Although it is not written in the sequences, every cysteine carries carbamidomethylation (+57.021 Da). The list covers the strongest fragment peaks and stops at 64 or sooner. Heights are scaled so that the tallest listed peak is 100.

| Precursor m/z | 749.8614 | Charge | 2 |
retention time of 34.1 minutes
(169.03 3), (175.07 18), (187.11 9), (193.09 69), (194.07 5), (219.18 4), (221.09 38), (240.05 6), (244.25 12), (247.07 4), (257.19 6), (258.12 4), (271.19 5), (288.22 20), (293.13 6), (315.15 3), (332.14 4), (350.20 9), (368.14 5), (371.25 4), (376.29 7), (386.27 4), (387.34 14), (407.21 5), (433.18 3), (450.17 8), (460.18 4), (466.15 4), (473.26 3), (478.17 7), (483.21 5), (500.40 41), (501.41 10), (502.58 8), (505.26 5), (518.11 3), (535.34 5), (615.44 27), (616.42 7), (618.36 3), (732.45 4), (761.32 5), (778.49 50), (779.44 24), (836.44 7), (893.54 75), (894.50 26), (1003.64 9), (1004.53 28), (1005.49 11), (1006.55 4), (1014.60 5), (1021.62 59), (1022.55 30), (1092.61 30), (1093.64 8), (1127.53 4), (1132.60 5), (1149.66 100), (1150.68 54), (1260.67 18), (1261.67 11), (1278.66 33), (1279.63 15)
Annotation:
- 175.07: y1
- 193.09: a2
- 221.09: b2
- 271.19: y2-NH3
- 288.22: y2
- 332.14: b3-H2O
- 350.20: b3
- 387.34: y3
- 407.21: b4
- 450.17: a5
- 460.18: b5-H2O
- 478.17: b5
- 500.40: y4
- 501.41: y4 iso1
- 615.44: y5
- 616.42: y5 iso1
- 778.49: y6
- 779.44: y6 iso1
- 893.54: y7
- 894.50: y7 iso1
- 1003.64: y8-H2O
- 1004.53: y8-NH3
- 1005.49: y8-NH3 iso1
- 1021.62: y8
- 1022.55: y8 iso1
- 1092.61: y9
- 1093.64: y9 iso1
- 1132.60: y10-NH3
- 1149.66: y10
- 1150.68: y10 iso1
- 1260.67: y11-H2O
- 1278.66: y11
- 1279.63: y11 iso1
Best match: GYEGAQDYDLVLR
ID confidence: secure
Error: -1.2 ppm
Share of listed intensity explained: 84%
Bonds covered: 11 of 12
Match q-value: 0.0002
Observed mass: 1497.708 Da

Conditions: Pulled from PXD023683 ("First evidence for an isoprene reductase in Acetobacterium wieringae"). An anaerobic enrichment culture dominated by Acetobacterium wieringae (with a minor Comamonas sp.) was grown on H2/bicarbonate with or without isoprene to find proteins involved in isoprene reduction to methylbutene. Label-free comparative metaproteomics of replicate cultures from both conditions was combined with metagenome-assembled genomes. Experimental condition: organism: enrichment culture (Acetobacterium wieringae and Comamonas sp.); material: cells; medium: H2/bicarbonate minimal medium; treatment: isoprene; time: 10 days. The digesting enzyme was trypsin. The measurements used Orbitrap Fusion Lumos as the mass spectrometer and HCD for fragmentation. Fragment m/z values are accurate only to about 0.5.